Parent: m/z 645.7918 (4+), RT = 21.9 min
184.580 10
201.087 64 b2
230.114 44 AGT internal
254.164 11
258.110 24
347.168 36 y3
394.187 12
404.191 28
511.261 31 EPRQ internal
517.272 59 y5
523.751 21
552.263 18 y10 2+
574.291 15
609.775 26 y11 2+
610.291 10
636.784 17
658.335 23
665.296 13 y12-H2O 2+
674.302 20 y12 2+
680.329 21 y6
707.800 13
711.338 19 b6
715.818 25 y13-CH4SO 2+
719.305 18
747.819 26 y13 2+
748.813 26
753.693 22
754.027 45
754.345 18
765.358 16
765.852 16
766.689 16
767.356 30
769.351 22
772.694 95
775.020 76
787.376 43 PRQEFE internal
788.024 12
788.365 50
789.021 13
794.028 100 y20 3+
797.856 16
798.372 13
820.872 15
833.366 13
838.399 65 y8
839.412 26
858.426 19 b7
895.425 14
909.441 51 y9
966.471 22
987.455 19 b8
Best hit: AEPRQEFEVM(ox)EDH(cam)AGTYGLGDR 0.35 or AEPRQEFEVM(ox)ED(cam)HAGTYGLGDR 0.25 or AEPRQEFEVM(ox)E(cam)DHAGTYGLGDR 0.05 or none of these 0.35
The site of the modification is ambiguous.
Observed mass: 2579.138 Da

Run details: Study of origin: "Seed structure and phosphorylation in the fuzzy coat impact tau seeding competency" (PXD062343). The sample was taken from Homo sapiens. Conditions of this sample: treatment: SAPK4 (MAPK13) kinase. Protease for the digest: trypsin. Setup: Orbitrap Exploris 480, HCD.